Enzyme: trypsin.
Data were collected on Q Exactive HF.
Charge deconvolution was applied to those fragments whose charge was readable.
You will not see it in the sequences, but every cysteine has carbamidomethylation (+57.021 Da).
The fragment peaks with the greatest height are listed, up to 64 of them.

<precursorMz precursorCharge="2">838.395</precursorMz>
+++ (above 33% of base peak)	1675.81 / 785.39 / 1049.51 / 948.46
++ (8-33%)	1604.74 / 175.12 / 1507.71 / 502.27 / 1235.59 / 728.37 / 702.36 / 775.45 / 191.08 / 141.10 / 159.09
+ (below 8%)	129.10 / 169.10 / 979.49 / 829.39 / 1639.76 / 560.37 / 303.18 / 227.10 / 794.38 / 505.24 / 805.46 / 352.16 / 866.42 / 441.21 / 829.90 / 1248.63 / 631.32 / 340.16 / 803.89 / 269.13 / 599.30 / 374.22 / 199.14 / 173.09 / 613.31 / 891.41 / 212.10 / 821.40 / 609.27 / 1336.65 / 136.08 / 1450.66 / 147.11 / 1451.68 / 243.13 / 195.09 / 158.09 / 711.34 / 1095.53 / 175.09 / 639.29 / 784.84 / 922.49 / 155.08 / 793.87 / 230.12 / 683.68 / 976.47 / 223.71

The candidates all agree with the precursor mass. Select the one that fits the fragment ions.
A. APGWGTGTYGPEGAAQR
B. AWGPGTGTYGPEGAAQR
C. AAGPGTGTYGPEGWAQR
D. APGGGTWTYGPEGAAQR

APGGGTWTYGPEGAAQR (D).

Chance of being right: 0.99
Fragment annotation: 175.12 y1; 303.18 y2; 374.22 y3; 502.27 y5; 631.32 y6; 728.37 y7; 785.39 y8; 948.46 y9; 1049.51 y10; 1235.59 y11; 1336.65 y12; 1450.66 y14; 1507.71 y15; 1604.74 y16; 169.10 b2; 340.16 b5; 441.21 b6; 891.41 b9; 158.09 y1-NH3; 613.31 y6-H2O; 711.34 y7-NH3; 793.87 y16-H2O^2; 794.38 y16-NH3^2; 609.27 b7-H2O; 141.10 a2; 829.39 precursor-H2O^2; 155.08 int(PG); 212.10 int(PGG); 227.10 int(PE); 269.13 int(PGGG); 136.08 immonium Y; 159.09 immonium W